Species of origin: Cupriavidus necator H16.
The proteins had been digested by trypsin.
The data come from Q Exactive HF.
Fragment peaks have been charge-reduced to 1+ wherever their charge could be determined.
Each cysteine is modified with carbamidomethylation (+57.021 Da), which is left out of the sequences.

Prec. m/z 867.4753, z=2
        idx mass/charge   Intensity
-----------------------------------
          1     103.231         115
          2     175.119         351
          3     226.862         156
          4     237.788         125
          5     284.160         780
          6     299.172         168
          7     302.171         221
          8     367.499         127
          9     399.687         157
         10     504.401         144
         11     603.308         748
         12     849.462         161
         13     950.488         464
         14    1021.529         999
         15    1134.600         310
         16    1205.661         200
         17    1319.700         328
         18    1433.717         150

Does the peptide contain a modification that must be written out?
None.

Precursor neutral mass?
By the relation M = (m/z − 1.00728) × 2, M is 1732.936 Da.

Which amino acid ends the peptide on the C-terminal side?
R (arginine).

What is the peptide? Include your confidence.
1. TSLLNALATFVPTTER 0.99

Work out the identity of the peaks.
y1+ (175.119); b3-H2O+ (284.160); int(LNA) (299.172); b3+ (302.171); y5+ (603.308); y7+ (849.462); y8+ (950.488); y9+ (1021.529); y10+ (1134.600); y11+ (1205.661); y12+ (1319.700)

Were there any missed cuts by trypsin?
The peptide contains none.

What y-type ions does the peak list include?
y1, y5, y7, y8, y9, y10, y11 and y12.

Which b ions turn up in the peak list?
b3.